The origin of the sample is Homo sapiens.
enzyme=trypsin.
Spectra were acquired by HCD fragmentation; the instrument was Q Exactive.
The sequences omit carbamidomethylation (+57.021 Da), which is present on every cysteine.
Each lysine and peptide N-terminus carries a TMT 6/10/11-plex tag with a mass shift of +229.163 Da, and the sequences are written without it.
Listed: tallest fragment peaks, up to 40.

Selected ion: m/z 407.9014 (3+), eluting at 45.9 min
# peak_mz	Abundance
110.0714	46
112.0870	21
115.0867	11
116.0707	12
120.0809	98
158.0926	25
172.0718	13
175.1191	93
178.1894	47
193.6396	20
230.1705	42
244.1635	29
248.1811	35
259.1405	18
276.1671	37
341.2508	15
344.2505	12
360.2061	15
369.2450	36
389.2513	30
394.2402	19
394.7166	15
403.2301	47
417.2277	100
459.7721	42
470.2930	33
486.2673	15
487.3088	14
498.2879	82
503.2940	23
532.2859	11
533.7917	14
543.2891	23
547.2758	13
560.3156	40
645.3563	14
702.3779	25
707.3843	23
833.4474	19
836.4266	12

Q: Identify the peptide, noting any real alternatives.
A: REFGNLTR
Reliability: 99%

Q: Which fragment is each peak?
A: imm(R-NH3) at 112.0870; imm(F) at 120.0809; y1-NH3 at 158.0926; internal GN at 172.0718; y1 at 175.1191; b1^2+ at 193.6396; intact tag at 230.1705; y2-NH3 at 259.1405; y2 at 276.1671; b4^2+ at 360.2061; y3 at 389.2513; b5^2+ at 417.2277; y4-NH3 at 486.2673; b2-NH3 at 498.2879; y4 at 503.2940; y5-NH3 at 543.2891; y5 at 560.3156; b3-NH3 at 645.3563; b4-NH3 at 702.3779; y6 at 707.3843; b5 at 833.4474; y7 at 836.4266

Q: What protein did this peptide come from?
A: Cytochrome b-c1 complex subunit 8 (UQCRQ, O14949), residues 3 to 10.

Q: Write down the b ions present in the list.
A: b1, b4 and b5.